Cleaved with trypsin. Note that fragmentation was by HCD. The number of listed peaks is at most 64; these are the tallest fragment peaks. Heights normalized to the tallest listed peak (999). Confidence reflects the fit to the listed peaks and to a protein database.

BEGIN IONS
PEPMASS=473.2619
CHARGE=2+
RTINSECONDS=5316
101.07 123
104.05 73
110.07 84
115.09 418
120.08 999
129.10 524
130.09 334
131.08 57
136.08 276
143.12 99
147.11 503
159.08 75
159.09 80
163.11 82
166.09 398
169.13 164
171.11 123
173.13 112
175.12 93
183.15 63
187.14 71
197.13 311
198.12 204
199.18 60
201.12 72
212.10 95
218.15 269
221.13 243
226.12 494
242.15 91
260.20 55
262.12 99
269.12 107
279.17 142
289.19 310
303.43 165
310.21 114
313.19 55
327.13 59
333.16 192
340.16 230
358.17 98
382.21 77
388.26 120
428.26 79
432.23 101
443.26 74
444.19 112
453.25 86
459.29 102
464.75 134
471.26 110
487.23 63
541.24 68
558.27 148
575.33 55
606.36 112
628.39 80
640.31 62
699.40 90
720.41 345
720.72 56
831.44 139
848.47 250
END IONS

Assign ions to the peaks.
y1+ +K 147.11; y2+ +A 218.15; y3+ +A 289.19; y4+ +V 388.26; y5+ +A 459.29; y6+ +F 606.36; y7+ +N 720.41; y8+ +Q 848.47; b2+ +PQ 226.12; b3+ +N 340.16; b4+ +F 487.23; b5+ +A 558.27; y1-H2O+ 129.10; y1-NH3+ 130.09; y2-NH3+ 201.12; y8-NH3+ 831.44; b5-NH3+ 541.24; b6-NH3+ 640.31; a2+ 198.12; p-NH3++ 464.75; internal AV-CO 143.12; internal AV 171.11; internal AVA 242.15; internal NF 262.12; internal AVAA 313.19; internal NFA 333.16; internal NFAV 432.23; Imm-Q 101.07; Imm-F 120.08

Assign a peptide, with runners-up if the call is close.
PQNFAVAAK
Probability correct: 99%

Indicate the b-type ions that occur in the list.
b2, b3, b4 and b5.

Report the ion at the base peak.
The annotation at m/z 120.08 is Imm-F, which stands for the immonium ion of phenylalanine.